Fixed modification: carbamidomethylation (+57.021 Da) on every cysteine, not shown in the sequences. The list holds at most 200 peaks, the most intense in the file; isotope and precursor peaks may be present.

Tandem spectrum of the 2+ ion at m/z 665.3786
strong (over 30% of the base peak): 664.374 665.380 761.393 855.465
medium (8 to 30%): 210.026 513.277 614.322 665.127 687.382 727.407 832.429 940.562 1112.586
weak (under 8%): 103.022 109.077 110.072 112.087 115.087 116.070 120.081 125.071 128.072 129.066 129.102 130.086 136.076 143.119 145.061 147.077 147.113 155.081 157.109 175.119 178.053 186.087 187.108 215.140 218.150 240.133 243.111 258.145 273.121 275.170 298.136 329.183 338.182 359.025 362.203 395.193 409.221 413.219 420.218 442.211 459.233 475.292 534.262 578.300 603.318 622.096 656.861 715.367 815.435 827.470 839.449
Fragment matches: 112.087 = imm. R-NH3, 129.102 = y1-H2O, 130.086 = y1-NH3, 147.113 = y1, 218.150 = y2, 258.145 = y3-NH3, 275.170 = y3, 329.183 = int QLS, 362.203 = y4, 475.292 = y5, 513.277 = b4, 614.322 = b5, 656.861 = prec-NH3 2+, 665.380 = prec 2+, 727.407 = b6, 827.470 = a7, 855.465 = b7
Candidate: RQLDTIQLSGAK (confident)
Calculated monoisotopic mass: 1328.7412 Da | Explained intensity: 44% | Source protein: Uncharacterized protein (CHLRE_03g196900v5, A8IWT7) | Neutral mass: 1328.743 Da | Order not fixed by the main ion series: R1-D4

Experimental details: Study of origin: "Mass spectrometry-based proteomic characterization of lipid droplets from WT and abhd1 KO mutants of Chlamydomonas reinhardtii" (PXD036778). Source species: Chlamydomonas reinhardtii. The protease used was trypsin. The measurements were made on Q Exactive HF.